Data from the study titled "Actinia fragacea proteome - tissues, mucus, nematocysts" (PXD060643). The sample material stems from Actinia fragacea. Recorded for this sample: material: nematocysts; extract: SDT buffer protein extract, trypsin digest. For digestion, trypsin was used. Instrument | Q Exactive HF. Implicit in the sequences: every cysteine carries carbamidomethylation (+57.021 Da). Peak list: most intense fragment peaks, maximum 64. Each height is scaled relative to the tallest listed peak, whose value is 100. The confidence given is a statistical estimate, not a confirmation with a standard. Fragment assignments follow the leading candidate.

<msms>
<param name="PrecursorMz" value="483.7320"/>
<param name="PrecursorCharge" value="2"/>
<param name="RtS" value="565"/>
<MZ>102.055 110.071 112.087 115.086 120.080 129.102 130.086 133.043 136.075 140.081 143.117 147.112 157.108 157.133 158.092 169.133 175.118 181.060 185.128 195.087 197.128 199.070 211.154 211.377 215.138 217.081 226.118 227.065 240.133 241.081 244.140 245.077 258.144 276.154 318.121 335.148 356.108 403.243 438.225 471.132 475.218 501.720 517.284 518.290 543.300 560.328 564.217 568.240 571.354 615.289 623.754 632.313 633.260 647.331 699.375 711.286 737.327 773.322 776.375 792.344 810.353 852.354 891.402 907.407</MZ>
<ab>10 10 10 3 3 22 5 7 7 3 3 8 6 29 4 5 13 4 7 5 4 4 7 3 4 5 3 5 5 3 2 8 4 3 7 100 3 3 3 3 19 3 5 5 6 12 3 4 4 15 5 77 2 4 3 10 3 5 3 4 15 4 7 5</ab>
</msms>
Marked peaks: 175.118 = y1 | 335.148 = y2 | 564.217 = y4 | 711.286 = y5 | 810.353 = y6 | 403.243 = b3 | 517.284 = b4 | 632.313 = b5 | 792.344 = b6 | 157.108 = y1-H2O | 158.092 = y1-NH3 | 318.121 = y2-NH3 | 615.289 = b5-NH3 | 475.218 = precursor-NH3^2 | 112.087 = imm(R-NH3) | 120.080 = imm(F) | 133.043 = imm(C(cam))
Best hit: RVFNDCR (very strong)
Mods: only the fixed ones
Formula: C39H63N15O12S
Mass error: -0.7 ppm
Explained intensity: 53%
Bond coverage: 6 of 6
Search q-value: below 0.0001
From protein: Guanine nucleotide-binding protein G(s) subunit alpha (LOC116292545, A0A6P8HSU1)
Observed mass: 965.449 Da